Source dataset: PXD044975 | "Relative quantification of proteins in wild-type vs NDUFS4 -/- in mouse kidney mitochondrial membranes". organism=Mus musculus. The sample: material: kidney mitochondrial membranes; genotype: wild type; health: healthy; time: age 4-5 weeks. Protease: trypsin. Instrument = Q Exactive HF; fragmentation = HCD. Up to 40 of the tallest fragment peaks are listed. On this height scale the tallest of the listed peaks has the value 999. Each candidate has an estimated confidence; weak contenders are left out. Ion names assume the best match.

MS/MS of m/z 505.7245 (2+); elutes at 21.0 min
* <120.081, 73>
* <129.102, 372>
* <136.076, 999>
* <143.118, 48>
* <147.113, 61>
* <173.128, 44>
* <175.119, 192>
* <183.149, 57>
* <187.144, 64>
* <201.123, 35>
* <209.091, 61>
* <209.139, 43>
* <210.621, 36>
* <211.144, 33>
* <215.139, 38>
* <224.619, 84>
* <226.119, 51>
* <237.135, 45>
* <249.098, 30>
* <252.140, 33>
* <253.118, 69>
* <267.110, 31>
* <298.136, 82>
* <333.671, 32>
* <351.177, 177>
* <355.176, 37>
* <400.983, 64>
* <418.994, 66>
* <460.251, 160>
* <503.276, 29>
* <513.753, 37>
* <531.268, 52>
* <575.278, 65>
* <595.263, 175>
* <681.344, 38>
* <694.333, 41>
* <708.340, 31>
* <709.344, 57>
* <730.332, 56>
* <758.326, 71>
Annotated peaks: y2+ +YA at 253.118, b2+ +HV at 237.135, b4+ +GG at 351.177, b5++ +P at 224.619, b6+ +M[Oxidation] at 595.263, b6++ at 298.136, b7+ +Y at 758.326, b6-CH4SO+ at 531.268, b7-CH4SO+ at 694.333, a2+ at 209.139, a7+ at 730.332, imm(Y) at 136.076
Candidate peptides:
- HVGGPM[Oxidation]YYA	0.98
Formula: C46H63N11O13S
Precursor error: +1.7 ppm
Intensity explained: 50%
Bond coverage: 5 of 8
Peptide ends: one end was not made by the enzyme